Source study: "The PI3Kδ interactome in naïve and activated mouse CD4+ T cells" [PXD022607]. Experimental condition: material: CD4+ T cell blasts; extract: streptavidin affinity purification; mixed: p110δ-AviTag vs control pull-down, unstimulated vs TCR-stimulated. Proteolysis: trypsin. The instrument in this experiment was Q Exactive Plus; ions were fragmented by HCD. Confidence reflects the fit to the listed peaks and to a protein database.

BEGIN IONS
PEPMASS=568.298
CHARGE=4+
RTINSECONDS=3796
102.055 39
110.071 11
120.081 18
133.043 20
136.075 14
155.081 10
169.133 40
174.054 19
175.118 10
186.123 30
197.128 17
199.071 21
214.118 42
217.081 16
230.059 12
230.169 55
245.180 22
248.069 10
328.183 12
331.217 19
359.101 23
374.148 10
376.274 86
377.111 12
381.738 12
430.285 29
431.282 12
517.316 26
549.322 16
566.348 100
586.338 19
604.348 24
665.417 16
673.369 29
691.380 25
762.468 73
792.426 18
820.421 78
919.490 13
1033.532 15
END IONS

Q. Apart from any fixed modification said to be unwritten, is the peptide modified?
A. Yes (a TMT 6/10/11-plex tag on the N-terminus, carbamidomethylation on C10, oxidation to kynurenine on W15 and a TMT 6/10/11-plex tag on K16).

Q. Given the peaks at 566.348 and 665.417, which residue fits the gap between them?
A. The distance between the peaks is 99.069, which fits the residue mass of valine (V), 99.068.

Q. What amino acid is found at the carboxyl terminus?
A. K (lysine).

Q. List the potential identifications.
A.
1. (+229.16)-TVSSSEVNVC(+57.02)SEPVW(+3.99)K(+229.16) (prob. 0.90)

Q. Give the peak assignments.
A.
102.055 imm E
133.043 imm C(cam)
169.133 int PV-28
186.123 int VN-28
197.128 int PV
199.071 int SE-18
214.118 int VN
217.081 int SE
230.059 int C(+57.02)S-18
230.169 cleaved tag
248.069 int C(+57.02)S
331.217 b1
359.101 int C(+57.02)SE-18
374.148 int NVC(+57.02)
376.274 y1
377.111 int C(+57.02)SE
381.738 y4^2
430.285 b2
517.316 b3
549.322 y2-17
566.348 y2
586.338 b4-18
604.348 b4
665.417 y3
673.369 b5-18
691.380 b5
762.468 y4
792.426 a6
820.421 b6
919.490 b7
1033.532 b8

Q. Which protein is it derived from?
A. Phosphatidylinositol 4,5-bisphosphate 3-kinase catalytic subunit delta isoform (Pik3cd, O35904), residues 357 to 372 (not unique: other genes encoding it, 1).

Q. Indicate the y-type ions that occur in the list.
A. y1, y2, y3 and y4.

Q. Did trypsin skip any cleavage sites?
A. Zero.